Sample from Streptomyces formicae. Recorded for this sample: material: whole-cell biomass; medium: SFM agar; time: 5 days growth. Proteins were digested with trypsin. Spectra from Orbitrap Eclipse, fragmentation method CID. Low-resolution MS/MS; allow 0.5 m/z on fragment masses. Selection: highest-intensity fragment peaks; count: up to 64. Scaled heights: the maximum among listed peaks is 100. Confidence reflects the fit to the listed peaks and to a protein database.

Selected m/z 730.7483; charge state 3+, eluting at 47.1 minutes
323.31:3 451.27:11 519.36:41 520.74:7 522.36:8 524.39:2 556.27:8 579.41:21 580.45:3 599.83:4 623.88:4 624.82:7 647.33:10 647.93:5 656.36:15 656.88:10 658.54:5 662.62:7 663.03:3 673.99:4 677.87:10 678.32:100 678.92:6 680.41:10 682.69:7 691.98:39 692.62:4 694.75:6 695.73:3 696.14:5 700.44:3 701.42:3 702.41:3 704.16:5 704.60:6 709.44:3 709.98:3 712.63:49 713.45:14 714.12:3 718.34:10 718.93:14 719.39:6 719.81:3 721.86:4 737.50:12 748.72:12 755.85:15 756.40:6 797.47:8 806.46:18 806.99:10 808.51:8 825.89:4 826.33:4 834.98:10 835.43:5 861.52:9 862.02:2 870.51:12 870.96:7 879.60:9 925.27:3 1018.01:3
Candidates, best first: {"[+304.2071]-FGHGTHVASIAAGTGAK[+304.2071]": 0.99}
PTMs: a TMTpro tag on the N-terminus and a TMTpro tag on K17 | Formula: C85[13C]14H158N24[15N]4O27 | Monoisotopic mass: 2189.2202 Da | Precursor neutral mass: 2189.223 Da | Order taken from the database: F1-S9
Interpreted peaks:
- y(1), 451.27
- y(2), 522.36
- y(3), 579.41
- y(4), 680.41
- y(5), 737.50
- y(6), 808.51
- y(7), 879.60
- b(9)(2+), 599.83
- b(10)(2+), 656.36
- b(11)(2+), 691.98
- b(13)(2+), 755.85
- b(14)(2+), 806.46
- b(15)(2+), 834.98
- b(10)-18(2+), 647.33
- b(12)-18(2+), 718.34
- b(14)-18(2+), 797.47
- y(3) 13C, 580.45